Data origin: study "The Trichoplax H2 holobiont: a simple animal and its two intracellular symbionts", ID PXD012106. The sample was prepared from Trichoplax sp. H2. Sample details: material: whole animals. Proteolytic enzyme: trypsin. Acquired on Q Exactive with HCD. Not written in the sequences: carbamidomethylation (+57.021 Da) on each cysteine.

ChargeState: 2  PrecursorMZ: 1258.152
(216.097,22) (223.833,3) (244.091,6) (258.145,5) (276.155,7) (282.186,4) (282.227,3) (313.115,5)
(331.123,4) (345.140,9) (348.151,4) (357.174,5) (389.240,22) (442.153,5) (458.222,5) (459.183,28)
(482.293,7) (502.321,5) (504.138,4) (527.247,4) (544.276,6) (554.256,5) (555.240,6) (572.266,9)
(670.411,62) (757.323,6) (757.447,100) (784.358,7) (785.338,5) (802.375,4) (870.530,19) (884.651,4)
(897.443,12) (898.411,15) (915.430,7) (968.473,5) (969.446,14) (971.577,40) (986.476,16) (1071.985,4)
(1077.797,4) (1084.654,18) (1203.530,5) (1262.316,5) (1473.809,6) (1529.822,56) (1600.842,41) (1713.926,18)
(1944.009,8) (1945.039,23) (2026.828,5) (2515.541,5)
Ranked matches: {"NTDQITELAGCDLLTISPALLEK": 0.99}
Theoretical neutral mass: 2514.2887 Da; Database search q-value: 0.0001; Protein: Transaldolase (TRIADDRAFT_38460, B3SBL6); Observed mass: 2514.289 Da; Order taken from the database: N1-T2, T6-E7, G10-C11, D12-L13, P18-A19, E22-K23
Explained peaks: y2 (276.155) | y3 (389.240) | y4 (502.321) | y6 (670.411) | y7 (757.447) | y8 (870.530) | y9 (971.577) | y10 (1084.654) | y14 (1529.822) | y15 (1600.842) | y16 (1713.926) | y18 (1944.009) | b2 (216.097) | b3 (331.123) | b4 (459.183) | b5 (572.266) | b8 (915.430) | b9 (986.476) | b11 (1203.530) | y2-H2O (258.145) | b3-H2O (313.115) | b4-NH3 (442.153) | b5-H2O (554.256) | b5-NH3 (555.240) | b7-H2O (784.358) | b7-NH3 (785.338) | b8-H2O (897.443) | b8-NH3 (898.411) | b9-H2O (968.473) | b9-NH3 (969.446) | int DQ (244.091) | int TDQ (345.140) | int DQI (357.174) | int TDQI (458.222)